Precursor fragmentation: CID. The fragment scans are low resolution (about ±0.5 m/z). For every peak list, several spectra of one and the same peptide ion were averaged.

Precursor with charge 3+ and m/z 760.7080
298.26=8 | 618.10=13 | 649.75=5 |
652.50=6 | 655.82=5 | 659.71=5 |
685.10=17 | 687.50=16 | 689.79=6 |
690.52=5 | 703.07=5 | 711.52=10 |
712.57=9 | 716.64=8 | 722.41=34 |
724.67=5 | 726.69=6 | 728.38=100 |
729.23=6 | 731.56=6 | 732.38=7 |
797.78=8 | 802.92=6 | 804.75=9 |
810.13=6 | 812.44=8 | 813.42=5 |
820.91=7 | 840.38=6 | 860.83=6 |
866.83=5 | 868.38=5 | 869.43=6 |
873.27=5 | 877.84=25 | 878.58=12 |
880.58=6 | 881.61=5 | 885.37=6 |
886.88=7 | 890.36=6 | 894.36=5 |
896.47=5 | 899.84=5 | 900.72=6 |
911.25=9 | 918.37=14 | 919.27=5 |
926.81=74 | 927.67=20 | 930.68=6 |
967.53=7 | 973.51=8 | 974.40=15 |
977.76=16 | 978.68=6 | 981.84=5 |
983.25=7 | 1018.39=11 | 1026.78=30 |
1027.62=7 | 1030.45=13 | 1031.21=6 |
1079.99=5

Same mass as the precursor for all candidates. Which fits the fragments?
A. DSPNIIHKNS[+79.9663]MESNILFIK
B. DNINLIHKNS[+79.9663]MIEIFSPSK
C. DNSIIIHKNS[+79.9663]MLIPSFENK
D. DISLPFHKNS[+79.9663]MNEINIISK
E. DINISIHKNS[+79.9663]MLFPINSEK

Answer: D (DISLPFHKNS[+79.9663]MNEINIISK).

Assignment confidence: 90%
Other possibilities: DIS[+79.9663]LPFHKNSMNEINIISK 5%
Labelled peaks (top candidate):
ion	m/z
b3-18	298.26
y15^3	618.10
y17^3	685.10
y6	687.50
y18^3	722.41
p-98^3	728.38
y13^2 or b14-98^2	804.75
y14^2 or y15-98^2	877.84
b15^2	911.25
b16-98^2	918.37
y15^2	926.81
b16^2	967.53
y17-98^2	977.76
b18-98^2 or y17-17^2	1018.39
y17^2	1026.78